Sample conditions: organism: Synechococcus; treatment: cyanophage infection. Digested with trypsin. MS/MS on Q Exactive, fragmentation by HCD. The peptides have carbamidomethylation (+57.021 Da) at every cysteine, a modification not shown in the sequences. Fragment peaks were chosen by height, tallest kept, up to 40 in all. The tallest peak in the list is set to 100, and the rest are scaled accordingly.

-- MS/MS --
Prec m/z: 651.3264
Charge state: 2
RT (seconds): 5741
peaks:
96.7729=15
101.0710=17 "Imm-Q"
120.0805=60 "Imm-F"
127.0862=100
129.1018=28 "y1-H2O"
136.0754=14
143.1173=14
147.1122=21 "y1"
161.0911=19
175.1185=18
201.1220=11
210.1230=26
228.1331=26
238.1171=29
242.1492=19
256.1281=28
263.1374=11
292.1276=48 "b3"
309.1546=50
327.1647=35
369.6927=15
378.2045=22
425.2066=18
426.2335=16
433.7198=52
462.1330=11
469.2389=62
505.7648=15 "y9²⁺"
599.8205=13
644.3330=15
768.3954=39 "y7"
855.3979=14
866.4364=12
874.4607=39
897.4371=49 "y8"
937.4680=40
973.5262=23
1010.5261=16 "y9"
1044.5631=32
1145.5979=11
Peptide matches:
  SGFIEGGHQLEK (90%)
Theoretical neutral mass: 1300.6412 Da | Explained intensity: 26% | Backbone bonds with an ion: 4 of 11 | Observed mass: 1300.638 Da